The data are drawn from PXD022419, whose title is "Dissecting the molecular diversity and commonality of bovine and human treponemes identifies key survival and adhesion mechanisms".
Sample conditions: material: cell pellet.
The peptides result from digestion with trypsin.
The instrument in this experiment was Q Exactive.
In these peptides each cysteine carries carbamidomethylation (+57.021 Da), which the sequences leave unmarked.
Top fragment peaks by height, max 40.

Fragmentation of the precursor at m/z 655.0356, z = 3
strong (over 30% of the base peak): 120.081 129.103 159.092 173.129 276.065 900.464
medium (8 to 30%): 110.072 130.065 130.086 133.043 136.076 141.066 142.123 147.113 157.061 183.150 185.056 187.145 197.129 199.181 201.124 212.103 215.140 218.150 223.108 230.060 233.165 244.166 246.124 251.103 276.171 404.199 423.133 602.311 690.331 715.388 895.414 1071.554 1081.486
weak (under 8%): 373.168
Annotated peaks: 110.072 is imm. H; 141.066 is b2-H2O; 212.103 is b3-H2O; 602.311 is y6; 715.388 is y7; 1071.554 is y10
Rank 1: GTAIVIVTHNLEIGAMAPR, 60%; or something else, 40%